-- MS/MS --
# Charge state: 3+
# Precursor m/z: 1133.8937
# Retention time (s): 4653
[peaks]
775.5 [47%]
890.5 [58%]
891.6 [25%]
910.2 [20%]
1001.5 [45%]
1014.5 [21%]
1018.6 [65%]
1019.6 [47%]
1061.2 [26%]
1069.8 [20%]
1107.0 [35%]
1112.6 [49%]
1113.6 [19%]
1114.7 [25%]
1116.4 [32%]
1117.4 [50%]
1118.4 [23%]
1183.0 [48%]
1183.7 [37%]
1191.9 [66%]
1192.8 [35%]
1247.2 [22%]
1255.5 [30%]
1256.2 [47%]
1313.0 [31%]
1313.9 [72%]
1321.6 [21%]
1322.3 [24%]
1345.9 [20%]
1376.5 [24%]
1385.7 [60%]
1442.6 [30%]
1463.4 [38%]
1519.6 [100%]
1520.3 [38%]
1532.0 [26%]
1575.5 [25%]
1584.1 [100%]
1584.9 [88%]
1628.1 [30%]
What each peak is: y7 (775.5) | y8 (890.5) | y9 (1018.6) | y12 (1345.9) | y24^2 (1321.6) | b13 (1532.0) | b21^2 (1191.9) | b22^2 (1255.5) | b27^2 (1519.6) | b28^2 (1584.1) | y10-NH3 (1114.7) | y25-H2O^2 (1376.5) | b9-H2O (1014.5) | b16-H2O^2 (910.2) | b19-H2O^2 (1069.8) | y8 M+1 (891.6) | y9 M+1 (1019.6)
Leading candidate: IFEQLQADSLKEEGTFAM[Oxidation]TLIQDGNQIESK, probability 90%
Mods: oxidation on M18
Calculated monoisotopic mass: 3398.6552 Da
Intensity explained: 44%
Backbone bonds with an ion: 8 of 29
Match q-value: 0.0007
Protein's organism: Butyrivibrio fibrisolvens

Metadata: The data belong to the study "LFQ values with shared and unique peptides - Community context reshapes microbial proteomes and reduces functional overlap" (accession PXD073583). Recorded for this sample: medium: YCFA medium. The peptides come from proteins digested with trypsin. Fragmented using CID. Expect fragment mass errors of up to 0.5 m/z.